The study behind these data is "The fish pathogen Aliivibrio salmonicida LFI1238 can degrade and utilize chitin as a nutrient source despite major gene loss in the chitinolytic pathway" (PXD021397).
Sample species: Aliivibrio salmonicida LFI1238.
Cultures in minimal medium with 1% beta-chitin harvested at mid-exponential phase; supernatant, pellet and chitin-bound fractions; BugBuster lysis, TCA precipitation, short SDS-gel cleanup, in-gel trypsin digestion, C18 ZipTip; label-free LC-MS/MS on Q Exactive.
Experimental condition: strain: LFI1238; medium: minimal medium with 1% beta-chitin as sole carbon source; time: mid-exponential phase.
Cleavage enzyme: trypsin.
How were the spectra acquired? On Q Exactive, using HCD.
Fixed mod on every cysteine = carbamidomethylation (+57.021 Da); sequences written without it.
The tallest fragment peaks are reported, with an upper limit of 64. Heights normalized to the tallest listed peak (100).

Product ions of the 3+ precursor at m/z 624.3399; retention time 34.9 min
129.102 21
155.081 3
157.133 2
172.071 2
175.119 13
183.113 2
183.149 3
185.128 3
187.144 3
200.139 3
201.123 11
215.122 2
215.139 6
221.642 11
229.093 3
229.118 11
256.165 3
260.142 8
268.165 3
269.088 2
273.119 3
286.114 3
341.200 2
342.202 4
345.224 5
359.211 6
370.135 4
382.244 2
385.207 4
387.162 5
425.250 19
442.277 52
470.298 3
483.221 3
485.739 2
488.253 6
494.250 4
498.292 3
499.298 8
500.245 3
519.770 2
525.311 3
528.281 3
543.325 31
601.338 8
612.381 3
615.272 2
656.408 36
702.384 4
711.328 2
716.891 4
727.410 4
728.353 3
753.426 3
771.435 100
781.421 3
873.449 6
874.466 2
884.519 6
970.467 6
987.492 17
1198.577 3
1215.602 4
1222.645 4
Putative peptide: MKVEITGNNIDITPGIR
Estimated confidence: 0.99
Formula: C80H139N23O26S; Calculated monoisotopic mass: 1869.9982 Da; Error: -0.2 ppm; Matched intensity: 80%; Backbone bonds with an ion: 13 of 16; Organism: Aliivibrio salmonicida; Observed mass: 1869.998 Da
Peak identities:
129.102 21 n/a
155.081 3 PG internal
157.133 2 n/a
172.071 2 GN internal
175.119 13 y1
183.113 2 n/a
183.149 3 n/a
185.128 3 n/a
187.144 3 IT-CO internal
200.139 3 n/a
201.123 11 VE-CO internal
215.122 2 n/a
215.139 6 IT internal
221.642 11 y4++
229.093 3 NN internal
229.118 11 VE internal
256.165 3 n/a
260.142 8 b2
268.165 3 PGI internal
269.088 2 n/a
273.119 3 TGN internal
286.114 3 GNN internal
341.200 2 b3-H2O
342.202 4 VEI internal
345.224 5 y3
359.211 6 b3
370.135 4 n/a
382.244 2 n/a
385.207 4 n/a
387.162 5 TGNN internal
425.250 19 y4-NH3
442.277 52 y4
470.298 3 KVEI internal
483.221 3 n/a
485.739 2 b9-NH3++
488.253 6 b4
494.250 4 b9++
498.292 3 n/a
499.298 8 n/a
500.245 3 n/a
519.770 2 n/a
525.311 3 y5-H2O
528.281 3 n/a
543.325 31 y5
601.338 8 b5
612.381 3 n/a
615.272 2 n/a
656.408 36 y6
702.384 4 b6
711.328 2 n/a
716.891 4 n/a
727.410 4 n/a
728.353 3 n/a
753.426 3 y7-H2O
771.435 100 y7
781.421 3 n/a
873.449 6 b8
874.466 2 n/a
884.519 6 y8
970.467 6 b9-NH3
987.492 17 b9
1198.577 3 b11-NH3
1215.602 4 b11
1222.645 4 n/a